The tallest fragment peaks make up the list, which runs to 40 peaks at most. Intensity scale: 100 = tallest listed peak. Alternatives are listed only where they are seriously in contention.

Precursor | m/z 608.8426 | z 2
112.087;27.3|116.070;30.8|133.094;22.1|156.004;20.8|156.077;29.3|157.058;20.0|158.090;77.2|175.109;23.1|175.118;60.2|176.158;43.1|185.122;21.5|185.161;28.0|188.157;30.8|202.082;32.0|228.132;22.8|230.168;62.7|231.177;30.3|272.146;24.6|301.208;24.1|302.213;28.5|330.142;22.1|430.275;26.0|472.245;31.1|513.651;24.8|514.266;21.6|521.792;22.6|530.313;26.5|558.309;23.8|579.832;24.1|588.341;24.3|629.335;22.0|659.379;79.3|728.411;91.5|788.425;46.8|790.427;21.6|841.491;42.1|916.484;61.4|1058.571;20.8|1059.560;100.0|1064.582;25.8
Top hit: (tmt)-AQEAVINSR, probability 0.99
Mods: a TMT 6/10/11-plex tag on the N-terminus
Formula: C48[13C]4H90N15[15N]O17
Calculated mass: 1215.6774 Da
Precursor mass error: -5.6 ppm
Matched intensity: 53%
Cleavages seen: 7 of 8
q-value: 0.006
Measured neutral mass: 1215.671 Da
Residues whose order the peaks leave open: N7-S8
Fragment annotation:
112.087 immonium R-NH3
158.090 y1-NH3
175.118 y1
202.082 int. NS
228.132 int. IN
230.168 cleaved tag
301.208 b1
472.245 y4-NH3
530.313 a3
558.309 b3
588.341 y5
629.335 b4
659.379 y6
728.411 b5
788.425 y7
841.491 b6
916.484 y8

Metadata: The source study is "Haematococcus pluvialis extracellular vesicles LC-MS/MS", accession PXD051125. The study profiles the proteins of extracellular vesicles isolated from the culture medium of the microalga Haematococcus pluvialis at three growth stages (green vegetative motile, green nonmotile, red nonmotile cyst), grown under high light and sodium acetate stress. Two biological replicates per stage were TMT-labelled, pooled, and fractionated by HPLC before LC-MS/MS. Recorded for this sample: organism: Haematococcus pluvialis; material: extracellular vesicles from culture medium; treatment: high light (350 µmol/m2/s) and sodium acetate (45 mM) stress; extract: exosome protein extraction kit, tryptic peptides; method: TMT labelling, HPLC fractionation, LC-MS/MS. Protease for the digest: trypsin.